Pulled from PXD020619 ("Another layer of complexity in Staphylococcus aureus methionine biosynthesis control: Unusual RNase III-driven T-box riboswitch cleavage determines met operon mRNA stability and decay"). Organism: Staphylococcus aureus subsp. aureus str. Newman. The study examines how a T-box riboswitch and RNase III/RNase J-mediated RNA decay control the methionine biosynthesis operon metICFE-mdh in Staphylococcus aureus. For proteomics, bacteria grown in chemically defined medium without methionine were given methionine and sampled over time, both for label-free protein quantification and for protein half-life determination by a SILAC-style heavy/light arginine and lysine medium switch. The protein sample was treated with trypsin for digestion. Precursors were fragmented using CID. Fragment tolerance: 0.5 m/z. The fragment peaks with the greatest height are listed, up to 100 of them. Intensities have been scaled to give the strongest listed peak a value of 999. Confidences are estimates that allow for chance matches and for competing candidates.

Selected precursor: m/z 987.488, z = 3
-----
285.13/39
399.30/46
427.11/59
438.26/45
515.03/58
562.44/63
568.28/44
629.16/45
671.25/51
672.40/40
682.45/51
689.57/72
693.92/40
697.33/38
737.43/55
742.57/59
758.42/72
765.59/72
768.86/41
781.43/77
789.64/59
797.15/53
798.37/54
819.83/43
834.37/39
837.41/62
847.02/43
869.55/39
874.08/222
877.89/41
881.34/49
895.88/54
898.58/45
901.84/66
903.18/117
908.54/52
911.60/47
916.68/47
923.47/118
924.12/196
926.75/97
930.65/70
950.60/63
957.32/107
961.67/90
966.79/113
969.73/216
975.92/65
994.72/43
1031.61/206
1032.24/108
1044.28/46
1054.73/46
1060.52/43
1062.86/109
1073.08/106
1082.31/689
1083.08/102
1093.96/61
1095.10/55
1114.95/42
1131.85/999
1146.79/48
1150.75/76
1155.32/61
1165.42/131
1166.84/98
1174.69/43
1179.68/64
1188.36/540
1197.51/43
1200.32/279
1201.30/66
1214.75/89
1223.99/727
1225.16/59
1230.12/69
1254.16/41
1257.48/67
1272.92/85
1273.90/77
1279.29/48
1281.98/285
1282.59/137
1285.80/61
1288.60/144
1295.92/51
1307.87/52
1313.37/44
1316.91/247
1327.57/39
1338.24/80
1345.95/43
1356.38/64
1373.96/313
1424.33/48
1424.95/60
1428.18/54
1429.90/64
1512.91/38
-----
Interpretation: ITNGEAIVTTDVGQHQMWAAQFYPFK(+8)
Probability: 99%
PTMs: a heavy SILAC label on K26
Theoretical neutral mass: 2959.4418 Da
Cleavages seen: 17 of 25
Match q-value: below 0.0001
Observed mass: 2959.442 Da
Assigned peaks:
| m/z | ion |
|---|---|
| 399.30 | y3 |
| 562.44 | y4 |
| 837.41 | y6 |
| 908.54 | y7 |
| 1165.42 | y9 |
| 874.08 | y14++ |
| 923.47 | y15++ |
| 1031.61 | y17++ |
| 1082.31 | y18++ |
| 1131.85 | y19++ |
| 1188.36 | y20++ |
| 1223.99 | y21++ |
| 1288.60 | y22++ |
| 1316.91 | y23++ |
| 1373.96 | y24++ |
| 1424.33 | y25++ |
| 798.37 | b8 |
| 768.86 | b15++ |
| 898.58 | b17++ |
| 1062.86 | b20++ |
| 1200.32 | b22++ |
| 1281.98 | b23++ |
| 1073.08 | y18-H2O++ |
| 568.28 | b6-H2O |
| 1214.75 | b12 or y21-H2O++ |